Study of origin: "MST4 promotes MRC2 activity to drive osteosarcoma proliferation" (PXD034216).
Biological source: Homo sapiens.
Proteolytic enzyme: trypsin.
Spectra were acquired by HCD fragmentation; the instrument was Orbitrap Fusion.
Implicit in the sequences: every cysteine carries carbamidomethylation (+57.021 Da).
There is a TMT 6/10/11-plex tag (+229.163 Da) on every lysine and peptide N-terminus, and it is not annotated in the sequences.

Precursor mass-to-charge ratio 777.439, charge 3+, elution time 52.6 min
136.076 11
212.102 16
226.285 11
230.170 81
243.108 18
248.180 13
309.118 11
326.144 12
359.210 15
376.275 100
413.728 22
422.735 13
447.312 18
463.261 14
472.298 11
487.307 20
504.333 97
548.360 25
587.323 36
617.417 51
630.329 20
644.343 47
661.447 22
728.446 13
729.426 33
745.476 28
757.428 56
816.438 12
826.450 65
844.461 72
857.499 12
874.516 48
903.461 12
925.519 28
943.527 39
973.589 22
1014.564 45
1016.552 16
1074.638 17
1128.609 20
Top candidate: EIN[Deamidated]GISVANQTVEQLQK, firm, 99%
Modifications: deamidation on N3
Chemical formula: C95[13C]8H174N24[15N]2O34
Intensity explained: 76%
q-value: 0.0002
Source protein: Peripheral plasma membrane protein CASK (CASK, O14936)
Organism: Homo sapiens
Neutral mass: 2329.295 Da
Peak assignments:
136.076 11 n/a
212.102 16 n/a
226.285 11 n/a
230.170 81 intact tag
243.108 18 internal-NQ
248.180 13 n/a
309.118 11 n/a
326.144 12 n/a
359.210 15 b1
376.275 100 y1
413.728 22 n/a
422.735 13 n/a
447.312 18 n/a
463.261 14 n/a
472.298 11 b2
487.307 20 n/a
504.333 97 y2
548.360 25 n/a
587.323 36 b3
617.417 51 y3
630.329 20 n/a
644.343 47 b4
661.447 22 n/a
728.446 13 y4-NH3
729.426 33 n/a
745.476 28 y4
757.428 56 b5
816.438 12 n/a
826.450 65 b6-H2O
844.461 72 b6
857.499 12 y5-NH3
874.516 48 y5
903.461 12 n/a
925.519 28 b7-H2O
943.527 39 b7
973.589 22 y6
1014.564 45 b8
1016.552 16 n/a
1074.638 17 y7
1128.609 20 b9